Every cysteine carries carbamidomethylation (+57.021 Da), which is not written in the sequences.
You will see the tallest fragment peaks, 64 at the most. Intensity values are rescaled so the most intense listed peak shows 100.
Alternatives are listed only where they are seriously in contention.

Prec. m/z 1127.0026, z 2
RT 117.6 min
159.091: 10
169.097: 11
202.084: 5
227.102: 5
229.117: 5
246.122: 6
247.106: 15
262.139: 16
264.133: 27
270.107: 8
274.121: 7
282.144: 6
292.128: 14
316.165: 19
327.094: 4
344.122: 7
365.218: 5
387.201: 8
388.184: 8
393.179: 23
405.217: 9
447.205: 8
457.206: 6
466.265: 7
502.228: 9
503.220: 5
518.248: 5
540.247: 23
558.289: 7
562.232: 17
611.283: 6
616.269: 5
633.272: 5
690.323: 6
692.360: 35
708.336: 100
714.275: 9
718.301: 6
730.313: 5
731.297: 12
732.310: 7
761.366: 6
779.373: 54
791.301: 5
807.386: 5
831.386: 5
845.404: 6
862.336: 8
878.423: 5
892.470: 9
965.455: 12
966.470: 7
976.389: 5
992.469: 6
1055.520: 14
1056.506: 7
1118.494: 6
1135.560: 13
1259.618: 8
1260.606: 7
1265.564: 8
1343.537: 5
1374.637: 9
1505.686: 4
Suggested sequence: QYLDNNMDGFYIAPAFMDK, probability 0.99
PTMs: none
Explained intensity: 66%
Protein match: Ribulose bisphosphate carboxylase/oxygenase activase, chloroplastic (RCA11, D4N5G3)
Location: 127-145
Species: Glycine max
Order not fixed by the main ion series: Q1-Y2, D4-N6, G9-F10, Y11-I12, D18-K19
Peaks accounted for: 169.097 = internal AP; 229.117 = internal LD; 262.139 = y2; 264.133 = a2; 274.121 = b2-H2O; 292.128 = b2; 316.165 = internal PAF; 344.122 = internal DNN; 387.201 = b3-H2O; 388.184 = b3-NH3; 393.179 = y3; 405.217 = b3; 447.205 = internal PAFM; 457.206 = internal LDNN; 502.228 = b4-H2O; 540.247 = y4; 562.232 = internal PAFMD; 611.283 = y5; 616.269 = b5-H2O; 690.323 = y6-H2O; 708.336 = y6; 730.313 = b6-H2O; 731.297 = b6-NH3; 761.366 = y7-H2O; 779.373 = y7; 862.336 = b7-NH3; 976.389 = b8-H2O; 1055.520 = y9; 1118.494 = p-NH3 2+; 1259.618 = y11; 1343.537 = b11-H2O; 1374.637 = y12; 1505.686 = y13

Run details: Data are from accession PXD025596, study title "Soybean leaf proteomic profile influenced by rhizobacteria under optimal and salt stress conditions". In terms of species, the sample is from Glycine max. Recorded for this sample: material: leaf; setting: growth chamber, vermiculite; time: 28 days after planting. Proteins were subjected to digestion with trypsin. Measurements were performed with Q Exactive HF as the instrument.